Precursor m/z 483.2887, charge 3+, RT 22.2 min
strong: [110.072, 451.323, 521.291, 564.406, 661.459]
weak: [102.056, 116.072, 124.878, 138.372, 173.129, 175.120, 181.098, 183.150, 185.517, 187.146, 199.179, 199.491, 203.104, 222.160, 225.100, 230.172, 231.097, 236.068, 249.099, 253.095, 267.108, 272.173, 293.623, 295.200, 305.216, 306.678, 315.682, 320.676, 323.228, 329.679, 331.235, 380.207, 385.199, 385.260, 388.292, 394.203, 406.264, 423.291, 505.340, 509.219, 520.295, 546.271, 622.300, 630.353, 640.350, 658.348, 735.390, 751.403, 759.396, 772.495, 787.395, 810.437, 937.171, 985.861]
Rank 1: [TMTpro]-TDHEPLK[TMTpro] (almost certain, 99%)
Chemical formula: C52[13C]14H108N12[15N]4O19; Calculated mass: 1446.8328 Da; Precursor mass error: +7.9 ppm; Bond coverage: 6 of 6; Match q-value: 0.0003; Source protein: Cytoplasmic polyadenylation element-binding protein 3 (Cpeb3, Q7TN99); Protein positions: 360-366; Taxon: Mus musculus
Fragment assignments: y1 = 451.323 | y2 = 564.406 | y3 = 661.459 | y3^2 = 331.235 | b1 = 406.264 | b2 = 521.291 | b3 = 658.348 | b3^2 = 329.679 | b4 = 787.395 | b4^2 = 394.203 | y4-H2O = 772.495 | b3-H2O^2 = 320.676 | b4-H2O^2 = 385.199 | a3 = 630.353 | a4 = 759.396 | int. DH-CO = 225.100 | int. HE-H2O = 249.099 | int. DH = 253.095 | int. HE = 267.108 | immonium E = 102.056 | immonium H = 110.072 | tag ion = 305.216

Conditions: Sample source (organism): Mus musculus. The sample: material: medial prefrontal cortex. The proteins had been digested by trypsin. Acquisition instrument: Orbitrap Fusion Lumos.